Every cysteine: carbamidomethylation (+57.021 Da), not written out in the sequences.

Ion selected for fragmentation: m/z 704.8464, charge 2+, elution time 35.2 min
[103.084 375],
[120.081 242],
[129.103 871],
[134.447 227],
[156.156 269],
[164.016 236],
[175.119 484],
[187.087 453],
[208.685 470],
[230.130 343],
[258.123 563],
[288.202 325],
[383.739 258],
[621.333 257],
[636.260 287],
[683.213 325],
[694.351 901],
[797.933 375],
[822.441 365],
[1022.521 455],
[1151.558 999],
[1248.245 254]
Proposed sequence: AWEAEKYNEIR
Assignment confidence: 0.99
Also possible: none
Elemental formula: C63H93N17O20; Theoretical neutral mass: 1407.6783 Da; Backbone bonds with an ion: 6 of 10; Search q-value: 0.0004; Protein match: Myomegalin (PDE4DIP, Q5VU43); Organism: Homo sapiens; Neutral mass: 1407.678 Da
Assignments:
175.119: y1+
288.202: y2+
694.351: y5+
822.441: y6+
1022.521: y8+
1151.558: y9+
258.123: b2+
230.130: a2+

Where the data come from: The sample was obtained from Homo sapiens. Sample conditions: run type: fraction series; material: kidney cortex biopsy, pooled; fraction: gel slice 06. Protein cleavage by trypsin. For these measurements the instrument was Q Exactive HF.